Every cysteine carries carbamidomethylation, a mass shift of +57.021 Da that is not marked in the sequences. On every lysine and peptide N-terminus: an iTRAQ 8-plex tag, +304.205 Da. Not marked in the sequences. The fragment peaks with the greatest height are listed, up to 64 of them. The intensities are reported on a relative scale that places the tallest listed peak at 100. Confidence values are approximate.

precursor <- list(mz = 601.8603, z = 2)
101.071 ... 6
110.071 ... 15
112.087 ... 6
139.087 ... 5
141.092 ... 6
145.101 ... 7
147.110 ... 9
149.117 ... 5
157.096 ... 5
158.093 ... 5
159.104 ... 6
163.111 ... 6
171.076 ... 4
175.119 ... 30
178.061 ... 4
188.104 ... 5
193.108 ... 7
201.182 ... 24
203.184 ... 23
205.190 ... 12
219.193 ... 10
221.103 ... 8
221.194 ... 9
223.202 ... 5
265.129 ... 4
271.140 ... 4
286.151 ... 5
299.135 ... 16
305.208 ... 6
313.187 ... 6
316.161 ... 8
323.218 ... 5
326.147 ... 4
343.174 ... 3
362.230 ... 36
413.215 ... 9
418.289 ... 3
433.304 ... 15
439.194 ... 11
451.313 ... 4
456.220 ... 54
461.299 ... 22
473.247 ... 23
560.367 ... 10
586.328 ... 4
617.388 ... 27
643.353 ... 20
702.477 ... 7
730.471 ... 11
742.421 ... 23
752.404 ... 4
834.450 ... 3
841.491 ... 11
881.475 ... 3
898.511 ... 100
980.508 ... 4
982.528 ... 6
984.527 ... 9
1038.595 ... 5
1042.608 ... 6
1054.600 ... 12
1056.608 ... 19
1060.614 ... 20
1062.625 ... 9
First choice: GVVGLP[+15.9949]GQR
Conf.: 75%
Interpreted peaks:
m/z 101.071: imm. Q
m/z 112.087: imm. R-NH3
m/z 158.093: y1-NH3
m/z 175.119: y1
m/z 286.151: y2-NH3
m/z 299.135: internal-P[+15.9949]GQ
m/z 343.174: y3-NH3
m/z 362.230: b1
m/z 433.304: a2
m/z 456.220: y4-NH3
m/z 461.299: b2
m/z 473.247: y4
m/z 560.367: b3
m/z 586.328: y5
m/z 617.388: b4
m/z 643.353: y6
m/z 702.477: a5
m/z 730.471: b5
m/z 742.421: y7
m/z 841.491: y8

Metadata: organism=Capra hircus. Experimental condition: strain: Anhui white goat; material: ovary; itraq mix: prepubertal and pubertal ovaries. Peptides were produced with trypsin as the protease. Spectra from Q Exactive HF.